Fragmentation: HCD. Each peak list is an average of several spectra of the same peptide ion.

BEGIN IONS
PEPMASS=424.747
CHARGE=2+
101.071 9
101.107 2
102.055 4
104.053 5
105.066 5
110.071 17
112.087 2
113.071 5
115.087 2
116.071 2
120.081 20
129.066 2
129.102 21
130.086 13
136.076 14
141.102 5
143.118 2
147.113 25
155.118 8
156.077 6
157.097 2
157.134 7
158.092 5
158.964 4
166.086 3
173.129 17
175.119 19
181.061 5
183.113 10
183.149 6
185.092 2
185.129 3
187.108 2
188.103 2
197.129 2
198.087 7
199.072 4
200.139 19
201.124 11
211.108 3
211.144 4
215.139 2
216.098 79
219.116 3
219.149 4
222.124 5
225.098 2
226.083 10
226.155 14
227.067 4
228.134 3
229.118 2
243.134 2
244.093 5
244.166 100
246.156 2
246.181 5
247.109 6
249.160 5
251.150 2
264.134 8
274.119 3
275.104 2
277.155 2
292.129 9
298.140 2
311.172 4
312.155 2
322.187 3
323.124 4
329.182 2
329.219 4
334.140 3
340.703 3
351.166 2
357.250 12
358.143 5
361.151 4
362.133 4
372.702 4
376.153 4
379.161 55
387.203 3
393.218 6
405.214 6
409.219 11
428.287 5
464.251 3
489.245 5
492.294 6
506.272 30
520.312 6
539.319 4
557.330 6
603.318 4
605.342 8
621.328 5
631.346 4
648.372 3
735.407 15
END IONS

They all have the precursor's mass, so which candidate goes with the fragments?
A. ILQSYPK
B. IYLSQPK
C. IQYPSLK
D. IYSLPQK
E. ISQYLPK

The answer is E, ISQYLPK.

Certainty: near certain
Peaks accounted for: {"147.113": "y1 +K", "244.166": "y2 +P", "357.250": "y3 +L", "520.312": "y4 +Y", "648.372": "y5 +Q", "735.407": "y6 +S", "201.124": "b2 +IS", "329.182": "b3 +Q", "129.102": "y1-H2O", "130.086": "y1-NH3", "226.155": "y2-H2O", "631.346": "y5-NH3", "183.113": "b2-H2O", "311.172": "b3-H2O", "312.155": "b3-NH3", "173.129": "a2", "361.151": "internal-SQY-H2O", "379.161": "internal-SQY", "405.214": "internal-QYL", "101.071": "immonium Q", "101.107": "immonium K", "136.076": "immonium Y"}